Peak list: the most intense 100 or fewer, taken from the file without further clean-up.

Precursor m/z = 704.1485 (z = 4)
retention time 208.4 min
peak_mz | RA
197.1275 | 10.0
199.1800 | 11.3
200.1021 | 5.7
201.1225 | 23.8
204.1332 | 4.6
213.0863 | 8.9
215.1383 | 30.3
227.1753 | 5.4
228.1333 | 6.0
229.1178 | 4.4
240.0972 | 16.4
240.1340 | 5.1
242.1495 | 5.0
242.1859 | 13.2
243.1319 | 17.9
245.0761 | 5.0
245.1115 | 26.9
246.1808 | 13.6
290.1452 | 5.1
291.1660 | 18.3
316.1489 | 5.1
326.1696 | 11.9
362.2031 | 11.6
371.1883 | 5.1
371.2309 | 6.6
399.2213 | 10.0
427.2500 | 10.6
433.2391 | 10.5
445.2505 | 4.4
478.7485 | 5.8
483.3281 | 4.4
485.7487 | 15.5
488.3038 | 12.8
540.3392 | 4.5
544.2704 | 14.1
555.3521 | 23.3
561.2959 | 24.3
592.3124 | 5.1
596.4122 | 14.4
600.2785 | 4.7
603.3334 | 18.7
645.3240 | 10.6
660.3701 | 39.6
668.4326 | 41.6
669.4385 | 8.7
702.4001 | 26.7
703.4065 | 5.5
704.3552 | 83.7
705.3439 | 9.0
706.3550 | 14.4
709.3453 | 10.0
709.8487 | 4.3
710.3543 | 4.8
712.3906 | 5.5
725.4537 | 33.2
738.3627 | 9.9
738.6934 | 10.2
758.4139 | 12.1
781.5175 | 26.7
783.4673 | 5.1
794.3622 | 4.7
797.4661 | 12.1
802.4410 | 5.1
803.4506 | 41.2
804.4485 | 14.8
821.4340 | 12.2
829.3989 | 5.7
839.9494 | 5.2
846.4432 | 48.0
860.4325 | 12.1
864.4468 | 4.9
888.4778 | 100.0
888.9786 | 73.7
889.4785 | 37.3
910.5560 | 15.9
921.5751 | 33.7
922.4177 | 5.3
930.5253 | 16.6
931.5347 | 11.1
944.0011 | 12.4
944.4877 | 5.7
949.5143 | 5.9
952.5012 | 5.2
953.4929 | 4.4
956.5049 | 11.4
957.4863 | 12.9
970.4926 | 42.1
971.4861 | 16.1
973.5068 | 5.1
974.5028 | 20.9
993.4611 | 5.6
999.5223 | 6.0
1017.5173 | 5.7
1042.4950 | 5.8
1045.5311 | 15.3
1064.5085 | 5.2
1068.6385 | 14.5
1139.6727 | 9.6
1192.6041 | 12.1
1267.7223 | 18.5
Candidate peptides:
1. LKELALLEQPYIRDTNITVDELVK: 99%
Modifications: none
Formula: C127H213N31O40
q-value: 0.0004
Observed mass: 2812.565 Da
Residues whose order the peaks leave open: L1-K2, L4-A5, I12-N16, E21-L22, V23-K24
Peak labels: 242.1859 (b2), 246.1808 (y2), 316.1489 (int TVD), 371.2309 (b3), 488.3038 (y4), 555.3521 (b5), 603.3334 (y5), 668.4326 (b6), 669.4385 (b6 13C), 702.4001 (y6), 703.4065 (y6 13C), 758.4139 (y13^2), 781.5175 (b7), 803.4506 (y7), 804.4485 (y7 13C), 839.9494 (y14^2), 888.4778 (y15^2), 888.9786 (y15^2 13C), 889.4785 (y15^2 13C2), 910.5560 (b8), 944.0011 (y16-17^2), 949.5143 (b16^2), 952.5012 (y16^2)

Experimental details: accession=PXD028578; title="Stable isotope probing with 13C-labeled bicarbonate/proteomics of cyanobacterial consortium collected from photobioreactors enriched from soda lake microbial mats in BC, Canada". The specimen is from Phormidium sp. OSCR. Recorded for this sample: material: cell pellet; treatment: 13C-bicarbonate (2% 13C); setting: stirred photobioreactor, 16:8 h light:dark. enzyme=trypsin. Spectra were acquired by HCD fragmentation; the instrument was Q Exactive.